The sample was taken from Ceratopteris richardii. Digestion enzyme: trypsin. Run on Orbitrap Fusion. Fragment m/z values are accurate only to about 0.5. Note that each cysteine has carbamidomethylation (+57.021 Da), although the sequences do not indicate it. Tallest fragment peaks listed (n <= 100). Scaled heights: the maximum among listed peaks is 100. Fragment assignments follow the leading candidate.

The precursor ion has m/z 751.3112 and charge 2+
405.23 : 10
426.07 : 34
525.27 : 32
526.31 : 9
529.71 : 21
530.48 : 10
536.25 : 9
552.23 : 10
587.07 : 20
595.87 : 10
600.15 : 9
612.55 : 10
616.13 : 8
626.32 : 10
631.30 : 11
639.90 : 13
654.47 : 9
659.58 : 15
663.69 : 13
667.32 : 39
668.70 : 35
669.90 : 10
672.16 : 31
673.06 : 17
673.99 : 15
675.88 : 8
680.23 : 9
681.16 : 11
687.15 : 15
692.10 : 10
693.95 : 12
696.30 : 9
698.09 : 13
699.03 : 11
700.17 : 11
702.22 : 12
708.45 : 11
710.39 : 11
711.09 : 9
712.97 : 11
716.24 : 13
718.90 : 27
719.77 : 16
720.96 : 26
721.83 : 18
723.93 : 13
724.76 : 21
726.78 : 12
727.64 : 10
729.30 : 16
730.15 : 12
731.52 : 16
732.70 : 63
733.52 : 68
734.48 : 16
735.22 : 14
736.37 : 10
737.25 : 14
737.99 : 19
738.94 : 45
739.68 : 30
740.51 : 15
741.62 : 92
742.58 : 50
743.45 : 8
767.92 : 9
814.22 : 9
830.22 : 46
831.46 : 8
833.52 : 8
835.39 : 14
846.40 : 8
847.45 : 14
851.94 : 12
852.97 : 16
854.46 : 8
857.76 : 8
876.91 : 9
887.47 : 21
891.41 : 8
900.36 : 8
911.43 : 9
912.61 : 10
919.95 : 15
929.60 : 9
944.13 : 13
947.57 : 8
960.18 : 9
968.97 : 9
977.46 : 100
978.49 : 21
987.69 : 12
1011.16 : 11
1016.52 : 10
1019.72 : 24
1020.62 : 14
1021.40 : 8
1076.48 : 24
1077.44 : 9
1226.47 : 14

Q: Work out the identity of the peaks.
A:
mz,ion
405.23,y3
426.07,b4
525.27,b5
526.31,b5 isotope
552.23,y4
667.32,y5
672.16,b6
673.06,b6 isotope
830.22,y6
835.39,b7
977.46,y7
978.49,y7 isotope
1076.48,y8
1077.44,y8 isotope
1226.47,b10

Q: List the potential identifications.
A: [-17.0265]-QGQEVM[+15.9949]YDFEEK [99%]

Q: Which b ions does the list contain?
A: b4, b5, b6, b7 and b10.

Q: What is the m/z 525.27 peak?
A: For m/z 525.27, the assignment is b5: the first 5 residues (QGQEV), charge 1+.